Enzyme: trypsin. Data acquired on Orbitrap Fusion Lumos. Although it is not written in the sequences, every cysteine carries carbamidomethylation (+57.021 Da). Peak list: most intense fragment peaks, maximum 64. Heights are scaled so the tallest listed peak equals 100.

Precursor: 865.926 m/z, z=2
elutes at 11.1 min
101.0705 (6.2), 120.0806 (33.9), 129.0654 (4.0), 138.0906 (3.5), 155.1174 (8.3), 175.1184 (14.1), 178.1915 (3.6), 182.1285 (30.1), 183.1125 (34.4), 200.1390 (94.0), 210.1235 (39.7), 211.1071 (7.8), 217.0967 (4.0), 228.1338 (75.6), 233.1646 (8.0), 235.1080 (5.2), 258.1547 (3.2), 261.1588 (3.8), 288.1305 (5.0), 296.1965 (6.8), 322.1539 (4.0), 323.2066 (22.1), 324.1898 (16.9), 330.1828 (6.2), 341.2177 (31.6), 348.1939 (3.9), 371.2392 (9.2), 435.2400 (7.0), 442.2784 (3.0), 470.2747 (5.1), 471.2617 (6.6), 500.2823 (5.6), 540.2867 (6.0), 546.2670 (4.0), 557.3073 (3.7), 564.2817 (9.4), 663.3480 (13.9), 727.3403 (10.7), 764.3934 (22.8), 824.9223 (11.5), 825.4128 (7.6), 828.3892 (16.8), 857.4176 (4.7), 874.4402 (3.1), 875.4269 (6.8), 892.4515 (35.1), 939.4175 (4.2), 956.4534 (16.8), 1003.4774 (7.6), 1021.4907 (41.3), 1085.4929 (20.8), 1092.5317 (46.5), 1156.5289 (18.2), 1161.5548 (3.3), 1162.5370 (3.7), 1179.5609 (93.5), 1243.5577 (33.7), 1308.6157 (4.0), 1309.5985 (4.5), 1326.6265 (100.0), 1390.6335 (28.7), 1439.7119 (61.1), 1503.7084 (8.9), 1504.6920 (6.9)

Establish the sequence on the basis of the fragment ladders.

For the precursor at m/z 865.926 in charge state 2+, the neutral mass is 1729.837 Da.

y ladder, read from the C-terminal end, beginning with water plus a proton (19.018):
y1 175.1184: +156.1006 = R
y2 322.1539: +147.0355 = M(+15.99)
y3 435.2400: +113.0861 = L/I
y4 564.2817: +129.0417 = E
y5 727.3403: +163.0586 = Y
y6 828.3892: +101.0489 = T
y7 956.4534: +128.0642 = Q
y8 1085.4929: +129.0395 = E
y9 1156.5289: +71.0360 = A
y10 1243.5577: +87.0288 = S
y11 1390.6335: +147.0758 = F
y12 1503.7084: +113.0749 = L/I
How far from the last y ion to MH+? 227.14 = possibly A + R, or L/I + N, or Q + V

b ladder, read from the N-terminal end, beginning with a proton (1.007):
b2 228.1338: +227.1265 = possibly A + R, or L/I + N, or Q + V
b3 341.2177: +113.0839 = L/I

These steps get as far as [227.1265]LFSAEQTYELM(+15.99)R, leaving the gaps open. L = Leu or Ile.

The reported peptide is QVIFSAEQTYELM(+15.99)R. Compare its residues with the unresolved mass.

227.1265: QV, 227.127 by calculation
Peptide mass: 1729.835 Da (calculated).

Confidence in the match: 99%
Matched peaks: 101.0705 [a1], 120.0806 [F immonium], 175.1184 [y1], 200.1390 [a2], 210.1235 [b2-H2O], 211.1071 [b2-NH3], 217.0967 [int(FS-H2O)], 228.1338 [b2], 233.1646 [int(IF-CO)], 235.1080 [int(FS)], 258.1547 [y2-CH4SO], 261.1588 [int(IF)], 322.1539 [y2], 323.2066 [b3-H2O], 324.1898 [b3-NH3], 330.1828 [int(IFS-H2O)], 341.2177 [b3], 348.1939 [int(IFS)], 371.2392 [y3-CH4SO], 435.2400 [y3], 470.2747 [b4-H2O], 471.2617 [b4-NH3], 500.2823 [y4-CH4SO], 546.2670 [y4-H2O], 557.3073 [b5-H2O], 564.2817 [y4], 663.3480 [y5-CH4SO], 727.3403 [y5], 764.3934 [y6-CH4SO], 828.3892 [y6], 857.4176 [precursor-NH3++], 892.4515 [y7-CH4SO], 939.4175 [y7-NH3], 956.4534 [y7], 1021.4907 [y8-CH4SO], 1085.4929 [y8], 1092.5317 [y9-CH4SO], 1156.5289 [y9], 1179.5609 [y10-CH4SO], 1243.5577 [y10], 1326.6265 [y11-CH4SO], 1390.6335 [y11], 1439.7119 [y12-CH4SO], 1503.7084 [y12]